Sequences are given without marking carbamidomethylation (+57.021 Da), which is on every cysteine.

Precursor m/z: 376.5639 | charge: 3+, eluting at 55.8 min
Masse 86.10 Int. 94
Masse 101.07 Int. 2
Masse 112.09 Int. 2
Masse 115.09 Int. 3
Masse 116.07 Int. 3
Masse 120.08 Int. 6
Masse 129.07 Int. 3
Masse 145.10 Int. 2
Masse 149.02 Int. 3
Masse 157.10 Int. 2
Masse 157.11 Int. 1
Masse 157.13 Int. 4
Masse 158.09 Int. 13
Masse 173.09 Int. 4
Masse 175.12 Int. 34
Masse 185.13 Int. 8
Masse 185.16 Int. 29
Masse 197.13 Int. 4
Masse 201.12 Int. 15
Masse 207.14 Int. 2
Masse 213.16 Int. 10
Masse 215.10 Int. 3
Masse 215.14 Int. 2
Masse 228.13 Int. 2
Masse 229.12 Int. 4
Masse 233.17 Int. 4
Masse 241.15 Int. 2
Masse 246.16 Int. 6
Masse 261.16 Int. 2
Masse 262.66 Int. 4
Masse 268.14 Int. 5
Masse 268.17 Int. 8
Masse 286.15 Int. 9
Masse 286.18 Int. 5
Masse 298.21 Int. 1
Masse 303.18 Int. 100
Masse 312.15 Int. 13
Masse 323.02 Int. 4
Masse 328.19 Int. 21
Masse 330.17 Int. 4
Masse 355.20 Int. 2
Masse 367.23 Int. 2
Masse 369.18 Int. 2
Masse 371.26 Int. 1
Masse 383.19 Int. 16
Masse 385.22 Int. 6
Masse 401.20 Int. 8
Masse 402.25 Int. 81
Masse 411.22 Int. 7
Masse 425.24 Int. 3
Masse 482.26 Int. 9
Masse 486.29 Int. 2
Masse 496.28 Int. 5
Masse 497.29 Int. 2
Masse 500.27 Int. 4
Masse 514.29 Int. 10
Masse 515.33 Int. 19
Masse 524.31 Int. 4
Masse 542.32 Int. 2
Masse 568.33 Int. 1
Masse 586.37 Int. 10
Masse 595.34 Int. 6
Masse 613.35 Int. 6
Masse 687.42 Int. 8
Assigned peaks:
mz,ion
175.12,y1
246.16,y2
303.18,y3
402.25,y4
515.33,y5
586.37,y6
687.42,y7
213.16,b2
328.19,b3
542.32,b5
613.35,b6
157.11,y1-H2O
158.09,y1-NH3
385.22,y4-NH3
524.31,b5-H2O
595.34,b6-H2O
185.16,a2
101.07,int GA-CO
129.07,int GA
145.10,int TA-CO
157.10,int VG
157.13,int AL-CO
173.09,int TA
185.13,int AL
197.13,int LT-H2O
201.12,int DL-CO
215.10,int VD
215.14,int LT
228.13,int VGA
229.12,int DL
268.17,int LTA-H2O
286.18,int LTA
312.15,int DLT-H2O
330.17,int DLT
401.20,int DLTA
86.10,imm L/I
112.09,imm R-NH3
Best candidate: LVDLTALVGAR, probability 0.99
Modified residues: none
Chemical formula: C50H90N14O15
Calculated mass: 1126.6710 Da
Precursor mass error: -1.0 ppm
Explained intensity: 82%
Cleavages seen: 9 of 10
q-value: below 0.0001
From protein: Glyceraldehyde-3-phosphate dehydrogenase A (gapA, Q0RH05)
Protein positions: 324-334
Taxon: Frankia alni

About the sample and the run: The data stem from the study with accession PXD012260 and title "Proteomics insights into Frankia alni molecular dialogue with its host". The biological material was derived from Frankia alni ACN14a. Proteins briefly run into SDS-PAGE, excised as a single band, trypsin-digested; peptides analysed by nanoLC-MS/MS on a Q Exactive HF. Sample conditions: strain: ACN14a. The digesting enzyme was trypsin.